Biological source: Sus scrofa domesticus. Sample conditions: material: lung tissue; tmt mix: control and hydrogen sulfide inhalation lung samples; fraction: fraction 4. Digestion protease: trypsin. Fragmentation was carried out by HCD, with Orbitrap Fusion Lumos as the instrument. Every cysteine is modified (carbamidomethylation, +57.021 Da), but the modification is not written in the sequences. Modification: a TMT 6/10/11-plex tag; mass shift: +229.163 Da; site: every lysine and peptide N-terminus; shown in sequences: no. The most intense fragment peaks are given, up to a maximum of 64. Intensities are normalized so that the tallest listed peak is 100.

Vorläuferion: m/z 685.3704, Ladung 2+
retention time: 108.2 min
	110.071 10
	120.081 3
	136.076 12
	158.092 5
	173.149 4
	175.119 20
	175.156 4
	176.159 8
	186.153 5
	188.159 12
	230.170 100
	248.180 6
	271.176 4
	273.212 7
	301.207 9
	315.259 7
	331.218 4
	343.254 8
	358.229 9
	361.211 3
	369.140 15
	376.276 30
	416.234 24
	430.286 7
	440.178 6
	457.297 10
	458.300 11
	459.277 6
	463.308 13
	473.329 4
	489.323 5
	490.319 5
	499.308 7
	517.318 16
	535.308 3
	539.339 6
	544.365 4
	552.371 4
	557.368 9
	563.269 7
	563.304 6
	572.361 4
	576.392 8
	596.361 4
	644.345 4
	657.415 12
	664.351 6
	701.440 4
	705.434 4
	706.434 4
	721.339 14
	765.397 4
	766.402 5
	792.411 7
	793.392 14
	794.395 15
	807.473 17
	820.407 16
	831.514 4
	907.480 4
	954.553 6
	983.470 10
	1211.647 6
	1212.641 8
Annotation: 175.119 y1, 807.473 y7, 361.211 b1, 563.269 b3, 721.339 b5, 820.407 b6, 983.470 b7, 158.092 y1-17, 271.176 y2-17, 792.411 a6, 136.076 Y immonium, 230.170 cleaved tag
Possible peptides:
1) MSDTGVYVLR, probability 99%
Modified residues: only the fixed ones; Molecular formula: C57[13C]4H101N14[15N]O18S; Monoisotopic mass: 1368.7274 Da; Share of listed intensity explained: 35%; Bond coverage: 6 of 9; Observed mass: 1368.726 Da
Looks chimeric with: ADFTEISK/2 at m/z 684.89, with 376.276 y1, 416.234 b2, 463.308 y2, 563.304 b3, 576.392 y3, 664.351 b4, 705.434 y4, 793.392 b5